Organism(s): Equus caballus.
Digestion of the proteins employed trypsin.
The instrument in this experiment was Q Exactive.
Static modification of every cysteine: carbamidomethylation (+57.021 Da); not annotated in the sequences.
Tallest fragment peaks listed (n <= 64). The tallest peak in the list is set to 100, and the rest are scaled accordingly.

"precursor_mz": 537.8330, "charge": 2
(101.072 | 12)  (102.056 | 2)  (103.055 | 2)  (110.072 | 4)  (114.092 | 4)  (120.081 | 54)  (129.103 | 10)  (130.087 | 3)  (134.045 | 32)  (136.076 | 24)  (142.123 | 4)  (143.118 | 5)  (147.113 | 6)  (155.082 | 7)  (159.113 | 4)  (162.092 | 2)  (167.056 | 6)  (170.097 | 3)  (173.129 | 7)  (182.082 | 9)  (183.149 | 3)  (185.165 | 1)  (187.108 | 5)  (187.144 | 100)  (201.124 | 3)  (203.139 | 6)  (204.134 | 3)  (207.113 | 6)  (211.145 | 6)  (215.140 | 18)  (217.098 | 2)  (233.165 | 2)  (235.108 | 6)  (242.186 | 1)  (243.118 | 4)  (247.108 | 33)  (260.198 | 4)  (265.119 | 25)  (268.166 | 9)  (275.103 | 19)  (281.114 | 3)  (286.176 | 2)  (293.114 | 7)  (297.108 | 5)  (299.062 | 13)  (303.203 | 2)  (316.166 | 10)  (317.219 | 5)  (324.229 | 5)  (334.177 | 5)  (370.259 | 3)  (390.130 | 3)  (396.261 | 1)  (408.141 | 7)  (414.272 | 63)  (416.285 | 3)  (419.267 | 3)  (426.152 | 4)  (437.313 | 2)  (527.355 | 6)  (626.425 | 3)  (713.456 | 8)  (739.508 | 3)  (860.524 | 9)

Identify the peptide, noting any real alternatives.
TLFSVIPGLK
Confidence: high

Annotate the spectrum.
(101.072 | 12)[?]  (102.056 | 2)[?]  (103.055 | 2)[?]  (110.072 | 4)[?]  (114.092 | 4)[?]  (120.081 | 54)[immonium F]  (129.103 | 10)[y1-H2O+]  (130.087 | 3)[y1-NH3+]  (134.045 | 32)[?]  (136.076 | 24)[?]  (142.123 | 4)[?]  (143.118 | 5)[?]  (147.113 | 6)[y1+]  (155.082 | 7)[internal PG]  (159.113 | 4)[internal SV-CO]  (162.092 | 2)[?]  (167.056 | 6)[?]  (170.097 | 3)[?]  (173.129 | 7)[?]  (182.082 | 9)[?]  (183.149 | 3)[internal IP-CO]  (185.165 | 1)[?]  (187.108 | 5)[internal SV]  (187.144 | 100)[a2+]  (201.124 | 3)[?]  (203.139 | 6)[?]  (204.134 | 3)[?]  (207.113 | 6)[internal FS-CO]  (211.145 | 6)[internal IP]  (215.140 | 18)[b2+]  (217.098 | 2)[internal FS-H2O]  (233.165 | 2)[?]  (235.108 | 6)[internal FS]  (242.186 | 1)[y2-H2O+]  (243.118 | 4)[?]  (247.108 | 33)[?]  (260.198 | 4)[y2+]  (265.119 | 25)[?]  (268.166 | 9)[internal IPG]  (275.103 | 19)[?]  (281.114 | 3)[?]  (286.176 | 2)[?]  (293.114 | 7)[?]  (297.108 | 5)[?]  (299.062 | 13)[?]  (303.203 | 2)[?]  (316.166 | 10)[internal FSV-H2O]  (317.219 | 5)[y3+]  (324.229 | 5)[?]  (334.177 | 5)[internal FSV]  (370.259 | 3)[?]  (390.130 | 3)[?]  (396.261 | 1)[y4-H2O+]  (408.141 | 7)[?]  (414.272 | 63)[y4+]  (416.285 | 3)[?]  (419.267 | 3)[?]  (426.152 | 4)[?]  (437.313 | 2)[?]  (527.355 | 6)[y5+]  (626.425 | 3)[y6+]  (713.456 | 8)[y7+]  (739.508 | 3)[?]  (860.524 | 9)[y8+]

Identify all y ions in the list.
y1, y2, y3, y4, y5, y6, y7 and y8.

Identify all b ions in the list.
b2.

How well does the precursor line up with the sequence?
Theory gives m/z 537.8315; the error is then +2.8 ppm.

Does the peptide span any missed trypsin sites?
None.